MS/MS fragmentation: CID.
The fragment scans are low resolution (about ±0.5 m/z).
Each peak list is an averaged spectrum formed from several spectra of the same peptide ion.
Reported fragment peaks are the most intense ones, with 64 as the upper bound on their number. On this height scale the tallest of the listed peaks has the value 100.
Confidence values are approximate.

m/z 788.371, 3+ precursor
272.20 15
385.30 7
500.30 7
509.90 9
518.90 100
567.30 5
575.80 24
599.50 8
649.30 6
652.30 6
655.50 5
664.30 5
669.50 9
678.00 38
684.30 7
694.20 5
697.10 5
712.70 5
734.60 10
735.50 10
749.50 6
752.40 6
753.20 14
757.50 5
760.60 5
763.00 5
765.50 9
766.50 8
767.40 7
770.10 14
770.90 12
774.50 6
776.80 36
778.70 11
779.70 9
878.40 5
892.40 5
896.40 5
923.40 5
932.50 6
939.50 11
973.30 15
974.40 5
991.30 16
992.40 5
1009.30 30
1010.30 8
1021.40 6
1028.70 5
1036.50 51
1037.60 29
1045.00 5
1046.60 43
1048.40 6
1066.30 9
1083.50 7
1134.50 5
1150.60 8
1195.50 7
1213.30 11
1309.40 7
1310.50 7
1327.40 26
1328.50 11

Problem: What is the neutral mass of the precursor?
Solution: (m/z − 1.00728) × 3 = 2362.091 Da.

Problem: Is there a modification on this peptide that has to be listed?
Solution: Yes, the following: carbamidomethylation on C4.

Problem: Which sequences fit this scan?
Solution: {"EQFC(cam)ETTIGFNPPNEVDIPR": "99%"}

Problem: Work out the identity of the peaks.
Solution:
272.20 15 y2
385.30 7 y3
500.30 7 y4
509.90 9 n/a
518.90 100 y9²⁺
567.30 5 n/a
575.80 24 y10²⁺
599.50 8 n/a
649.30 6 y11²⁺
652.30 6 n/a
655.50 5 n/a
664.30 5 b11²⁺
669.50 9 n/a
678.00 38 y12²⁺
684.30 7 n/a
694.20 5 b5
697.10 5 n/a
712.70 5 b12²⁺
734.60 10 y13²⁺
735.50 10 n/a
749.50 6 n/a
752.40 6 b13-H2O²⁺
753.20 14 n/a
757.50 5 n/a
760.60 5 n/a
763.00 5 n/a
765.50 9 n/a
766.50 8 n/a
767.40 7 n/a
770.10 14 n/a
770.90 12 n/a
774.50 6 n/a
776.80 36 n/a
778.70 11 n/a
779.70 9 n/a
878.40 5 n/a
892.40 5 n/a
896.40 5 b7
923.40 5 b16-H2O²⁺
932.50 6 b16²⁺
939.50 11 y8
973.30 15 n/a
974.40 5 n/a
991.30 16 b8-H2O
992.40 5 b8-H2O M+1
1009.30 30 b8
1010.30 8 b8 M+1
1021.40 6 n/a
1028.70 5 n/a
1036.50 51 y9
1037.60 29 y9 M+1
1045.00 5 n/a
1046.60 43 b18²⁺
1048.40 6 b9-H2O
1066.30 9 b9
1083.50 7 n/a
1134.50 5 n/a
1150.60 8 y10
1195.50 7 n/a
1213.30 11 b10
1309.40 7 b11-H2O
1310.50 7 n/a
1327.40 26 b11
1328.50 11 b11 M+1

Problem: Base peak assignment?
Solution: m/z 518.90 is identified as y9²⁺, representing the last 9 residues (PPNEVDIPR), charge 2+.